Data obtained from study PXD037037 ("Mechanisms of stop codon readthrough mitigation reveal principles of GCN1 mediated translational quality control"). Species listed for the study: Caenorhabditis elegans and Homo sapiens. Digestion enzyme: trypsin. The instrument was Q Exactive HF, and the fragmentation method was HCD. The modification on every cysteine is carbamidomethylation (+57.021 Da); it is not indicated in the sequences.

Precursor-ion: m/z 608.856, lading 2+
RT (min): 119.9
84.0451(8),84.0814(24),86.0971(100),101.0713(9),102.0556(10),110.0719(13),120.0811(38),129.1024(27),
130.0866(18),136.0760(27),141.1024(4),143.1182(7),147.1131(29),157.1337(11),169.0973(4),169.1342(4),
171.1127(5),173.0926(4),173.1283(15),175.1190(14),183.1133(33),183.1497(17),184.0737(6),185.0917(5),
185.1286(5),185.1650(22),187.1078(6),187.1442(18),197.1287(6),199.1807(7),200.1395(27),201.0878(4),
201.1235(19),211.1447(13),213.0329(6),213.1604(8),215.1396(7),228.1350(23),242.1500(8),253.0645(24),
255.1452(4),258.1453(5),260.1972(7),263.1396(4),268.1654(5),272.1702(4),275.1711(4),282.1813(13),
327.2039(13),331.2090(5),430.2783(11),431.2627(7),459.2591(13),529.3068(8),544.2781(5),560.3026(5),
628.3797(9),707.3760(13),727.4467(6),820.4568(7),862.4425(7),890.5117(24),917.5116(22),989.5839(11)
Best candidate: NLVYVVGLSPR, 0.95
Elemental formula: C56H93N15O15
Theoretical neutral mass: 1215.6976 Da
Bonds covered: 7 of 10
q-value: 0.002
Protein match: CCR4-NOT transcription complex subunit 4 (ntl-4, W6RTE4)
Neutral mass: 1215.697 Da
Annotated peaks:
- immonium L/I, 86.0971
- immonium Y, 136.0760
- y1, 175.1190
- a2, 200.1395
- b2, 228.1350
- y2-NH3, 255.1452
- int(GLS), 258.1453
- y2, 272.1702
- b3, 327.2039
- y5, 529.3068
- y6, 628.3797
- y7, 727.4467
- y8, 890.5117
- y9, 989.5839